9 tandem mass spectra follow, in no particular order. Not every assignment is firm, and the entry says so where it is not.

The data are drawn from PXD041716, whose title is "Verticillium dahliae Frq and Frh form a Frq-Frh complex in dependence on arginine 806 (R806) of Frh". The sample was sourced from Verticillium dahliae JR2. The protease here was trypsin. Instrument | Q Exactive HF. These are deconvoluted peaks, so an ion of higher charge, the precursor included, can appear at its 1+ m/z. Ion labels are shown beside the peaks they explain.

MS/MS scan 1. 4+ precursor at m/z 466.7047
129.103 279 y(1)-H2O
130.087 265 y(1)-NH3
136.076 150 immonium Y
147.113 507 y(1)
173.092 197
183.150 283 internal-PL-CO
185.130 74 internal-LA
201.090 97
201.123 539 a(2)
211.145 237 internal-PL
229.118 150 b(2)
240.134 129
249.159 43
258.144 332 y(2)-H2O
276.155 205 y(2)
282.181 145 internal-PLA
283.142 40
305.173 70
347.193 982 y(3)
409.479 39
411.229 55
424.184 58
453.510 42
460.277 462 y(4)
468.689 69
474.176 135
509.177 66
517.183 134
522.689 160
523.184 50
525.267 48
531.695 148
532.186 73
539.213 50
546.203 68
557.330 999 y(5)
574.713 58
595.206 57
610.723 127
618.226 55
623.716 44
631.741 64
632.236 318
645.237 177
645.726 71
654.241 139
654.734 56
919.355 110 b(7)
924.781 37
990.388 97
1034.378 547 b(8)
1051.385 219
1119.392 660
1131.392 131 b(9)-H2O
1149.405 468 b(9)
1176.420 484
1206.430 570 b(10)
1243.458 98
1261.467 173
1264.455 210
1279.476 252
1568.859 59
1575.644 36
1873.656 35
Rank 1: DILYFNDDDGTPLAEK with a calcium ion in place of two protons (+37.947 Da); the site is not settled
Certainty: highly likely

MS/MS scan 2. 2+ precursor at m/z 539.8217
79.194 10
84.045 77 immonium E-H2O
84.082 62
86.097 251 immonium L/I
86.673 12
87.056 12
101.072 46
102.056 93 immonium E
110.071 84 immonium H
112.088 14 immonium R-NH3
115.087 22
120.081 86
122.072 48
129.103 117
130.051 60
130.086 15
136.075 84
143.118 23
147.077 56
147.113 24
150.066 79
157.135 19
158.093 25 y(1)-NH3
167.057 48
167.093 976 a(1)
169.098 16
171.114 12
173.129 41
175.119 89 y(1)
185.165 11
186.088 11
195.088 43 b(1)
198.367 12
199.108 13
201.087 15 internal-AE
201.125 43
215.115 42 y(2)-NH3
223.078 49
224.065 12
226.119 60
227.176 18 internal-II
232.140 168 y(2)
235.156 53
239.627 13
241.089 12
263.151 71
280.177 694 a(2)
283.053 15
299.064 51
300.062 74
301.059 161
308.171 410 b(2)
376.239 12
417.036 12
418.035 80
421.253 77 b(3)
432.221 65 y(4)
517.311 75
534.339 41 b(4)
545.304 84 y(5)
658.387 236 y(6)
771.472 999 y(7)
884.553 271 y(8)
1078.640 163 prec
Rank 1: [+57.0215]-HIILLAEGR
Certainty: about even
Close rivals: H[+57.0215]IILLAEGR, less likely
The fragments leave the site open.
Organism: Verticillium dahliae

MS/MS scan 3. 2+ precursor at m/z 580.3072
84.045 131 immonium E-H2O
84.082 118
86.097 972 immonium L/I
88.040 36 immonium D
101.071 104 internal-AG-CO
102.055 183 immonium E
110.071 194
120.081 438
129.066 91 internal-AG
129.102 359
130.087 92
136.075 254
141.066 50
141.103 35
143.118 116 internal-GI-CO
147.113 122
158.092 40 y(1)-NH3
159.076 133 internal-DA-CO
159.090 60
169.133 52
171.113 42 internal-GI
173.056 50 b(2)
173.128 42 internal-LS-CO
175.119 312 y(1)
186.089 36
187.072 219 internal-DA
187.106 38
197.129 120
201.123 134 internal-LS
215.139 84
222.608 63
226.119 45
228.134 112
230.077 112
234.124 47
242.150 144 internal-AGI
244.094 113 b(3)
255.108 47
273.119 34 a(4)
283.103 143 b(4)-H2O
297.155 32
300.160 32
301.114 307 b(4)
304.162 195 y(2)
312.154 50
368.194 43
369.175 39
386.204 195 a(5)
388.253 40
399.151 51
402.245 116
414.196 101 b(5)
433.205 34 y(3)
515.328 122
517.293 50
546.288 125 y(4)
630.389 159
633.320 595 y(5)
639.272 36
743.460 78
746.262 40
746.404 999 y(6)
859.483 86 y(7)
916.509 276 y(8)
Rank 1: GDAGILSLEER
Certainty: highly likely
Calculated mass: 1158.5881 Da
Organism: Verticillium dahliae

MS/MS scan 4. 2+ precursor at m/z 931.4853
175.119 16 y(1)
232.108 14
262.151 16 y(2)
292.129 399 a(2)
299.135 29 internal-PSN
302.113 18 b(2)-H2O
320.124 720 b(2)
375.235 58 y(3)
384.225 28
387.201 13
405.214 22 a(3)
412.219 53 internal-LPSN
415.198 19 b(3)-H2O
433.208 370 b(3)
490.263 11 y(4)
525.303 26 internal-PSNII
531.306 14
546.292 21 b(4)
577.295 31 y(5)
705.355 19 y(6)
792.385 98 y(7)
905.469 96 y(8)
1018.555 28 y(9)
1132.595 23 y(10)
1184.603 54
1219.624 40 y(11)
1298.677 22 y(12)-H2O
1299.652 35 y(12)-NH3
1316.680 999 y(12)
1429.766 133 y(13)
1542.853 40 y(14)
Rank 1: [+57.0215]-DFLLPSNIISQSDLSR
Certainty: more likely than not
Close rivals: D[+57.0215]FLLPSNIISQSDLSR, less likely
The fragments leave the site open.

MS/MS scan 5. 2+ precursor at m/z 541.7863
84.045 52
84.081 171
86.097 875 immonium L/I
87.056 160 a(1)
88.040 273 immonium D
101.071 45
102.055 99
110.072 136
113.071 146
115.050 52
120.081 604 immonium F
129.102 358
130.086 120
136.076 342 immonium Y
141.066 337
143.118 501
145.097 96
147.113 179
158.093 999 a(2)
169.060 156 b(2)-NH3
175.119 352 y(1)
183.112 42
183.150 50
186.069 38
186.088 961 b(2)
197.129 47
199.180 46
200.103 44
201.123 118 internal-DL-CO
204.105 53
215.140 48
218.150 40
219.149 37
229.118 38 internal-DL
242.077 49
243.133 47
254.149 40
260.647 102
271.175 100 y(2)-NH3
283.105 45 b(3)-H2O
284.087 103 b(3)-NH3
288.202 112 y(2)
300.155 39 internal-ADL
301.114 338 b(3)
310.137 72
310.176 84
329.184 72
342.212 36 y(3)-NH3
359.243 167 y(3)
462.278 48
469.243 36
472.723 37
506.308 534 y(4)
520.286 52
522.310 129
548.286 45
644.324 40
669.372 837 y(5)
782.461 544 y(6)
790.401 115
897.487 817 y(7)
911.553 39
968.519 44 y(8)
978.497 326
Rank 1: NADLYFALR
Certainty: almost certain
Calculated mass: 1081.5556 Da

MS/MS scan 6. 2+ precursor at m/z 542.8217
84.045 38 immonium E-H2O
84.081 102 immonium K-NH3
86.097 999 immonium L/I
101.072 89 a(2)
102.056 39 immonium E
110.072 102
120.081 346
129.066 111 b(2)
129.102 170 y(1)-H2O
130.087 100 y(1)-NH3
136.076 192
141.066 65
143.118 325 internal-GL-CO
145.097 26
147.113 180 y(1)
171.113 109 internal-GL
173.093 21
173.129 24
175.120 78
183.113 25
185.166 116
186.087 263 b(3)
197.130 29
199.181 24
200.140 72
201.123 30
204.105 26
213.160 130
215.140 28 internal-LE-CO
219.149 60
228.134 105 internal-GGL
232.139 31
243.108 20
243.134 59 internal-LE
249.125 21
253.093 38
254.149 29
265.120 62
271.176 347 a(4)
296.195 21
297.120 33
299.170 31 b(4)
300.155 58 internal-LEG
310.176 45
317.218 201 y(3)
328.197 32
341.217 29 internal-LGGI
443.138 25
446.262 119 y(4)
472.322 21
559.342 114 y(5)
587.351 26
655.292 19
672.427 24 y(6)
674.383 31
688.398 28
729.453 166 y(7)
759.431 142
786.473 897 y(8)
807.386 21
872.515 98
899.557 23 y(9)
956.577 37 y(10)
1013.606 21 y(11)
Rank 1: AGGLGGILEGLK
Certainty: almost certain
Calculated mass: 1083.6288 Da

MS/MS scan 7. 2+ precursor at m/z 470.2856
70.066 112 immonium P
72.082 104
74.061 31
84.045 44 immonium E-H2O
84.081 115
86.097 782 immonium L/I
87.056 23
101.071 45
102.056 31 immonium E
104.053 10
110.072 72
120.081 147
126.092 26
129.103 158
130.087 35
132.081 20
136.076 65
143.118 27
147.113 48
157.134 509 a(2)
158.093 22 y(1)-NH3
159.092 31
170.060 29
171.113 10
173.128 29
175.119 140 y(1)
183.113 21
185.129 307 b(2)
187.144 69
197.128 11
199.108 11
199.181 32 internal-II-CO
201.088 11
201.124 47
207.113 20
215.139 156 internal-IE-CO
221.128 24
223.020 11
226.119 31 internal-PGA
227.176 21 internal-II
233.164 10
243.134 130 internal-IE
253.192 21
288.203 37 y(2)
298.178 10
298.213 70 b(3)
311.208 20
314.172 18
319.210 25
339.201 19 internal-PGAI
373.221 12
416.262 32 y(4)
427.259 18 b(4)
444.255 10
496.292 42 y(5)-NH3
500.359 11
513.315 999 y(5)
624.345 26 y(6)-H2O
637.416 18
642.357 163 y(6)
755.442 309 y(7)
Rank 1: AIIEPGAIR
Certainty: almost certain
Calculated mass: 938.5549 Da
Organism: Verticillium dahliae

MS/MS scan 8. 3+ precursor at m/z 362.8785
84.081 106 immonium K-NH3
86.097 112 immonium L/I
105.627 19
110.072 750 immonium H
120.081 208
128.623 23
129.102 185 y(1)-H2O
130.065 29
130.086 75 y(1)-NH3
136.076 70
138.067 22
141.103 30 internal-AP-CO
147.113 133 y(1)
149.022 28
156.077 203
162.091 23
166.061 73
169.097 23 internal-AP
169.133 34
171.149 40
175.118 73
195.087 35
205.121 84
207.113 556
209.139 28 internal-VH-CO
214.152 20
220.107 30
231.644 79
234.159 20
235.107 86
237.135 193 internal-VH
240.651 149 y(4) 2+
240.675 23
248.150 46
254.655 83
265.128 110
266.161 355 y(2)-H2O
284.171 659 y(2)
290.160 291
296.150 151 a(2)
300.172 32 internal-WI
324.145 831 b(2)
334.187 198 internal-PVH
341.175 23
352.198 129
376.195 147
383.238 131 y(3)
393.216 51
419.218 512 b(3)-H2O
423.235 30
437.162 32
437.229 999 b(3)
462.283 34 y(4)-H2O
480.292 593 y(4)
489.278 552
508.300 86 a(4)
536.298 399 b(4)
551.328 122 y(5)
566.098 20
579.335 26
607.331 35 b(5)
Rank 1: HWIVAPVHK
Certainty: almost certain
Calculated mass: 1085.6134 Da
Organism: Verticillium dahliae

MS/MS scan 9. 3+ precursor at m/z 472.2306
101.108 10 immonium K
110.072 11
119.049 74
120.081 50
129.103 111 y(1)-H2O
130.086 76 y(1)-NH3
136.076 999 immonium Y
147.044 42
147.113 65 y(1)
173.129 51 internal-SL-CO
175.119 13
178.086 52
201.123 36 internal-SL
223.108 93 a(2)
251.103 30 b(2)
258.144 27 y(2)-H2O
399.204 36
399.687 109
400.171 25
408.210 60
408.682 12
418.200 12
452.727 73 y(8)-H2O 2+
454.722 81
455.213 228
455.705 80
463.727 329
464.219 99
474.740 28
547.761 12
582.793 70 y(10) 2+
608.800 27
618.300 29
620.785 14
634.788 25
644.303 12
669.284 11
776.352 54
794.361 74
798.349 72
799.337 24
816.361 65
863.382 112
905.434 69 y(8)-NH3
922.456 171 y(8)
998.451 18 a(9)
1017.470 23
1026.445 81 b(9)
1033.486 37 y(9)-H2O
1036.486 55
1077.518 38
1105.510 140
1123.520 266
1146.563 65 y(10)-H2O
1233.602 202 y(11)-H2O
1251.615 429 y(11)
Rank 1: YSLEPVVAELEK plus a calcium ion in place of two protons (+37.947 Da), site not determined
Certainty: about even